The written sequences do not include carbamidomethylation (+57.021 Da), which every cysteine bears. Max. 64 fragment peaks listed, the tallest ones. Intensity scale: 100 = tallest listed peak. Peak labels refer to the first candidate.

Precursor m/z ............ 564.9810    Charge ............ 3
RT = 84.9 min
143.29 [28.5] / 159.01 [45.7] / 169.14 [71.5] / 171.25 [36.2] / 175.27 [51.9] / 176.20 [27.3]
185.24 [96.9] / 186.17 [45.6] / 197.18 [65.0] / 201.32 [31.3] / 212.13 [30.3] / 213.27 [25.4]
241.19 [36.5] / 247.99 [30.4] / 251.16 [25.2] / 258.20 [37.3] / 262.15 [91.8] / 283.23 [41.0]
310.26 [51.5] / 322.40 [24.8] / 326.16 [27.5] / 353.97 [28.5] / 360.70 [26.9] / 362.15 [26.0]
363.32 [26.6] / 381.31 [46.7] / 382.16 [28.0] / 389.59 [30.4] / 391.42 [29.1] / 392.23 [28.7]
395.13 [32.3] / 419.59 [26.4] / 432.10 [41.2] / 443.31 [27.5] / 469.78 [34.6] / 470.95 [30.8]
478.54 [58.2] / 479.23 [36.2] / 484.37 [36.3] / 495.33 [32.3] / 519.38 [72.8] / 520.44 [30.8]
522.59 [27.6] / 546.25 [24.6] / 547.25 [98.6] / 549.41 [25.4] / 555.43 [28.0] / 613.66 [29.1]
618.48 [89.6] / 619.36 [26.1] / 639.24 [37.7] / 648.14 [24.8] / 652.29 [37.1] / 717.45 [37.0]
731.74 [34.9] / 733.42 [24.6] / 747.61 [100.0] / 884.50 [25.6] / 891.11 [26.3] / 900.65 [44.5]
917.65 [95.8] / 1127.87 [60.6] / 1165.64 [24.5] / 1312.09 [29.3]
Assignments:
y1 +R 175.27
y2 +S 262.15
y3 +E 391.42
y4 +Q 519.38
y5 +V 618.48
y6 +E 747.61
y8 +GL 917.65
y10 +PL 1127.87
b3 +ANP 283.23
b5 +VL 495.33
b13++ 652.29
y10-H2O++ 555.43
b6-NH3 549.41
y4 isotope 520.44
y5 isotope 619.36
Likeliest peptide: ANPVLAPLGLEVQESR
ID confidence: 99%
Molecular formula: C74H125N21O24
Precursor mass error: +0.3 ppm
Explained intensity: 31%
Backbone bonds with an ion: 10 of 15
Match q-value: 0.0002

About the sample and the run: The biological source of the sample is Deinococcus radiodurans R1 = ATCC 13939 = DSM 20539. Sample details: strain: R1 (ATCC 13939); material: whole-cell lysate; genotype: wild type; treatment: 8-oxoG-modified RNA bait; medium: TGY; time: harvested at OD600 0.8; extract: RNA affinity pull-down eluate. The protease used was trypsin. Note that fragmentation was by HCD. The fragment scans are low resolution (about ±0.5 m/z).